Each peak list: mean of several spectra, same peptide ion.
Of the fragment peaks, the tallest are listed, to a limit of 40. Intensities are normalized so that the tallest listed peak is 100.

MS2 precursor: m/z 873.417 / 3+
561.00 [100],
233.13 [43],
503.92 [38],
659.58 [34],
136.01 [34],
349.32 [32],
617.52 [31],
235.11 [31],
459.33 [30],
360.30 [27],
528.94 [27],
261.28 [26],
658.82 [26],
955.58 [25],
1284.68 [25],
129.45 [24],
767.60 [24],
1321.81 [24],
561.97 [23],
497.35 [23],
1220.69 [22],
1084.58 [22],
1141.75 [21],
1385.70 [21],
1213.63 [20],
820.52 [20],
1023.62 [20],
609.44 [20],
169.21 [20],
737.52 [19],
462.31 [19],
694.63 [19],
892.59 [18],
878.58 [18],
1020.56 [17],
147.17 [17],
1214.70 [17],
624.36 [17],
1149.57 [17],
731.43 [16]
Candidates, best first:
1) M(+15.99)IVHPHFQNLTAEEAM(+15.99)QFLSDK: 99%
PTMs: oxidation on M1 and oxidation on M16; Molecular formula: C115H176N30O36S2
Peak identities:
147.17 → y1
233.13 → a2
261.28 → b2
349.32 → y3
360.30 → b3
462.31 → y4
497.35 → b4
503.92 → b8++
561.00 → b9++
609.44 → y5
617.52 → b10++
694.63 → b12-H2O++
731.43 → b6
737.52 → y6
878.58 → b7
955.58 → y8
1084.58 → y9
1213.63 → y10
1214.70 → y10 isotope
1284.68 → y11
1385.70 → y12

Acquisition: The analysed material came from Zea mays. The technique used to fragment the peptides was HCD. Expect fragment mass errors of up to 0.5 m/z.